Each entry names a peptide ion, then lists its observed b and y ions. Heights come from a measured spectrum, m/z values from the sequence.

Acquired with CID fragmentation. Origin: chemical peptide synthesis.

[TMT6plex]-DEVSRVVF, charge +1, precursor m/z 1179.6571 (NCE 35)
345.197 2 b1
474.240 5 b2
520.324 2 y4
573.308 5 b3
607.356 2 y5
660.340 3 b4
706.425 14 y6
816.441 15 b5
835.467 100 y7
915.510 9 b6
1014.578 23 b7

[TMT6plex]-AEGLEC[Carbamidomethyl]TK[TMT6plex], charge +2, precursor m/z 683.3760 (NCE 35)
301.207 31 b1
376.276 35 y1
430.250 66 b2
440.244 3 y5++
468.755 1 y6++
477.323 25 y2
487.271 33 b3
533.276 2 y7++
600.355 42 b4
637.354 96 y3
729.398 64 b5
766.397 51 y4
879.481 19 y5
889.429 16 b6
936.502 100 y6
990.476 17 b7
1065.545 45 y7

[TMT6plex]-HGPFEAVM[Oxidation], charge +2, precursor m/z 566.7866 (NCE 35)
166.053 4 y1
265.122 7 y2
334.690 2 b4++
336.159 3 y3
367.229 5 b1
399.211 10 b5++
424.251 2 b2
434.729 100 b6++
465.201 1 y4
484.264 34 b7++
668.372 4 b4
766.344 4 y7
797.414 13 b5
868.451 19 b6
967.520 29 b7

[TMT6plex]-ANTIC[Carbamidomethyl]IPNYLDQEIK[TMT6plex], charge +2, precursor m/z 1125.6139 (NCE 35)
376.276 11 y1
415.250 4 b2
489.360 11 y2
516.298 13 b3
618.402 5 y3
629.382 18 b4
746.461 35 y4
789.413 55 b5
811.427 14 y11++
861.488 10 y5
867.969 1 y12++
902.497 52 b6
974.572 9 y6
975.514 2 y14++
999.549 1 b7
1113.592 2 b8
1137.635 4 y7
1251.678 4 y8
1276.656 6 b9
1348.731 100 y9
1389.740 5 b10
1461.815 11 y10
1504.767 24 b11
1621.846 17 y11
1632.825 3 b12
1734.930 4 y12
1761.868 6 b13
1835.977 2 y13
1874.952 6 b14
1950.020 2 y14

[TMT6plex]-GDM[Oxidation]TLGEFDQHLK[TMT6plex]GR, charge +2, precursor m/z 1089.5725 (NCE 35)
402.219 13 b2
589.398 7 y3
615.351 2 y8++
650.302 3 b4
702.482 7 y4
708.383 1 y10++
738.835 2 b11++
763.386 7 b5
764.925 3 y11++
815.449 5 y12++
820.407 5 b6
839.541 9 y5
888.967 34 y13++
946.480 3 y14++
949.450 19 b7
967.600 100 y6
974.006 6 b13++
1002.517 13 b14++
1082.627 3 y7
1096.518 2 b8
1211.545 56 b9
1229.695 13 y8
1339.604 3 b10
1358.738 4 y9
1415.759 18 y10
1476.663 2 b11
1528.843 6 y11
1589.747 6 b12
1629.891 2 y12
1776.926 11 y13
1891.953 2 y14
1947.005 4 b13

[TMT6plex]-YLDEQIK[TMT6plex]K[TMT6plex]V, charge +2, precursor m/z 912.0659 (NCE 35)
393.234 18 b1
473.347 3 y4++
475.344 15 y2
506.318 15 b2
537.376 8 y5++
601.897 79 y6++
621.345 100 b3
659.411 7 y7++
674.897 15 b7++
715.953 17 y8++
750.387 21 b4
832.602 46 y3
853.526 70 b8++
878.446 23 b5
945.686 17 y4
991.530 16 b6
1073.745 21 y5
1202.787 80 y6
1317.814 22 y7
1348.788 15 b7
1430.898 18 y8

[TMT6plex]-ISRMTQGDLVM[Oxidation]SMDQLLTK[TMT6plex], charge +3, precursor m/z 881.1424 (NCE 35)
343.254 10 b1
359.218 7 b4++
376.276 57 y1
430.286 3 b2
473.771 10 b6++
477.323 47 y2
559.795 100 b8++
582.828 3 y8++
586.387 7 b3
590.407 60 y3
616.337 27 b9++
656.346 3 y9++
665.871 40 b10++
703.492 37 y4
705.880 10 y10++
717.428 13 b4
739.389 33 b11++
762.422 7 y11++
782.905 33 b12++
818.476 17 b5
819.936 23 y12++
831.550 60 y5
848.447 67 y13++
905.939 73 b14++
912.476 3 y14++
946.577 30 y6
963.000 13 y15++
969.968 57 b15++
1003.556 10 b7
1026.510 67 b16++
1028.520 7 y16++
1077.618 13 y7
1083.052 30 b17++
1118.583 17 b8
1133.576 20 b18++
1150.087 7 y18++
1164.650 20 y8
1231.667 7 b9
1311.685 7 y9
1330.735 10 b10
1523.837 7 y11

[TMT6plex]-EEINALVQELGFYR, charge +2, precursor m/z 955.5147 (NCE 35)
338.182 4 y2
359.213 35 b1
456.732 1 y7++
485.251 6 y3
488.255 89 b2
542.272 24 y4
601.339 47 b3
655.356 81 y5
715.382 57 b4
784.399 27 y6
786.419 74 b5
899.504 96 b6
912.457 67 y7
998.572 80 b7
1011.526 54 y8
1124.610 58 y9
1126.631 38 b8
1195.647 44 y10
1255.673 66 b9
1309.690 100 y11
1368.757 31 b10
1422.774 66 y12
1425.779 17 b11
1551.817 48 y13
1572.847 15 b12
1735.910 21 b13

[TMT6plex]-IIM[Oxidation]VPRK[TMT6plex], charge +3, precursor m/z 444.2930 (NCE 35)
188.642 8 y1++
266.692 4 y2++
315.218 68 y3++
343.254 36 b1
364.753 28 y4++
376.276 88 y1
438.270 100 y5++
456.338 84 b2
478.302 32 b6++
494.812 76 y6++
603.374 84 b3
629.430 4 y3
702.442 36 b4